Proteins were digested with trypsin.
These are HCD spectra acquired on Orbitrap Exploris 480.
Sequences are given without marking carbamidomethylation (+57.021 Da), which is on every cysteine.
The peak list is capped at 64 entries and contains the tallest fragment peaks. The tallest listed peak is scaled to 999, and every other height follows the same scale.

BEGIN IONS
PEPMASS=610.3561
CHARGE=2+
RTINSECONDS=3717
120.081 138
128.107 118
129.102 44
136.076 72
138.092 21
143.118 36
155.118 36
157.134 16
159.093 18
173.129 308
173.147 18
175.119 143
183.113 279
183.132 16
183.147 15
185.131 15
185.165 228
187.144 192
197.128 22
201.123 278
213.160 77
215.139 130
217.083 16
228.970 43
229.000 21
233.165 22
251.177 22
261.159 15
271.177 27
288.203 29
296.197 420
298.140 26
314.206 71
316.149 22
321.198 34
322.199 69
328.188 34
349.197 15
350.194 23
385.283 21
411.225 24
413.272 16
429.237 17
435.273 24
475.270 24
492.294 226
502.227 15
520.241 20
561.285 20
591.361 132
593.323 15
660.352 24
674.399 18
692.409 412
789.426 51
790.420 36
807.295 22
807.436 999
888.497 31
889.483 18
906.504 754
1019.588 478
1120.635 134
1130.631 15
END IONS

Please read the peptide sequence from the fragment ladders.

The neutral mass is 1218.698 Da for the 2+ precursor at m/z 610.3561.

Start at 19.018 (water plus a proton) and follow the y series from the C-terminus:
y1 175.119: +156.101 = R
y2 288.203: +113.084 = L/I
y3 435.273: +147.070 = F
y4 492.294: +57.021 = G
y5 591.361: +99.067 = V
y6 692.409: +101.048 = T
y7 807.436: +115.027 = D
y8 906.504: +99.068 = V
y9 1019.588: +113.084 = L/I
y10 1120.635: +101.047 = T
Interval from the last y ion to the full peptide (MH+): 99.07 = V

b series from the N-terminal end, starting value H+ (1.007):
b2 201.123: +200.116 = a gap, perhaps L/I + S, or T + V
b3 314.206: +113.083 = L/I
b4 413.272: +99.066 = V

matched_peptide = VTLVDTVGFIR; calculated_mass = 1218.697 Da. The masses do not tell L from I, so that choice is not read from the ladders.

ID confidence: 99%
Ion assignments:
y1 +R	175.119
y2 +I	288.203
y3 +F	435.273
y4 +G	492.294
y5 +V	591.361
y6 +T	692.409
y7 +D	807.436
y8 +V	906.504
y9 +L	1019.588
y10 +T	1120.635
b2 +VT	201.123
b3 +L	314.206
b4 +V	413.272
y2-17	271.177
y4-17	475.270
y6-18	674.399
y7-18	789.426
y8-18	888.497
y8-17	889.483
b2-18	183.113
b3-18	296.197
a2	173.129
a4	385.283
internal LV-28	185.165
internal TL-28	187.144
internal TL-18	197.128
internal LV	213.160
internal TL	215.139
internal DT	217.083
internal FI-28	233.165
internal FI	261.159
internal VDT-18	298.140
internal VDT	316.149
internal LVD	328.188
internal TLVD	429.237
imm F	120.081